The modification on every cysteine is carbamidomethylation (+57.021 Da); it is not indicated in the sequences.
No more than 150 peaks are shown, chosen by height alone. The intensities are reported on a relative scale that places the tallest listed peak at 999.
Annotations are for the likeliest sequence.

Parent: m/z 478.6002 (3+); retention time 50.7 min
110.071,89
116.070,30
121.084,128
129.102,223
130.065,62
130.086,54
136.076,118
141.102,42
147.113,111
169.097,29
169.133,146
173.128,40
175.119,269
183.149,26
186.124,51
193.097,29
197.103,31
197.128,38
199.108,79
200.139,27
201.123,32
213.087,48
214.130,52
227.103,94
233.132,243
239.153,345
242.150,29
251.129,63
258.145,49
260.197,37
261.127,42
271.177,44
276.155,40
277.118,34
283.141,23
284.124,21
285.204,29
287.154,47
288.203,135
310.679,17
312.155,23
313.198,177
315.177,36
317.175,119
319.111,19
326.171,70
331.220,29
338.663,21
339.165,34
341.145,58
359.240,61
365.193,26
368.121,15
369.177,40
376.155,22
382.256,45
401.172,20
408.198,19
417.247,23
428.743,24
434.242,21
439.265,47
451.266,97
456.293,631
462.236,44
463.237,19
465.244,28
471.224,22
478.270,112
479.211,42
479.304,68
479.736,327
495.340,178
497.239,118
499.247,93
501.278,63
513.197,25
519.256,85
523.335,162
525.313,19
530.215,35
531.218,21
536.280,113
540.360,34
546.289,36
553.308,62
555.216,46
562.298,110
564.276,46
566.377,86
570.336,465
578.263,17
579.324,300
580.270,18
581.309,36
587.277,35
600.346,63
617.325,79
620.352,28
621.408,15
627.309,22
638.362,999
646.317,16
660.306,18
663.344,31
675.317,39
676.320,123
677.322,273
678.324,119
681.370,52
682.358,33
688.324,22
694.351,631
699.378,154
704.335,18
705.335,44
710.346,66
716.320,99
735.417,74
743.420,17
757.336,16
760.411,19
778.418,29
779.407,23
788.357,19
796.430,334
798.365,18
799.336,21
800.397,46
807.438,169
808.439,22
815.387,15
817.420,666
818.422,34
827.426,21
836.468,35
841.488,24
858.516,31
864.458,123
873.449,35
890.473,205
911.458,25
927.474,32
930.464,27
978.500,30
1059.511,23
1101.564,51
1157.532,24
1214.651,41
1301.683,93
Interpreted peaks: {"175.119": "y1", "288.203": "y2", "359.240": "y3", "456.293": "y4", "570.336": "y5", "699.378": "y6", "796.430": "y7", "911.458": "y8", "214.130": "b2", "313.198": "b3", "523.335": "b5", "638.362": "b6", "735.417": "b7", "864.458": "b8", "978.500": "b9", "271.177": "y2-17", "439.265": "y4-17", "553.308": "y5-17", "681.370": "y6-18", "682.358": "y6-17", "778.418": "y7-18", "779.407": "y7-17", "197.103": "b2-17", "620.352": "b6-18", "310.679": "b6-18^2", "285.204": "a3", "495.340": "a5", "836.468": "a8", "283.141": "internal NPA", "326.171": "internal PID", "341.145": "internal PEN"}
Top candidate: GRVPIDPENPALR (near certain, 99%)
Mods: none
Chemical formula: C62H104N20O19
Monoisotopic mass: 1432.7787 Da
Matched intensity: 35%
Backbone bonds with an ion: 10 of 12
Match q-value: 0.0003
Observed mass: 1432.779 Da
Probable second peptide in the scan: M[Oxidation]LDQYLR (2+), giving b2 261.127, b3 376.155, y3 451.266, y4 579.324, y5 694.351, y6 807.438

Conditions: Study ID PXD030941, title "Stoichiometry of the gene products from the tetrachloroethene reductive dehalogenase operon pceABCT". Protease for the digest: trypsin. Which instrument? Orbitrap Exploris 480.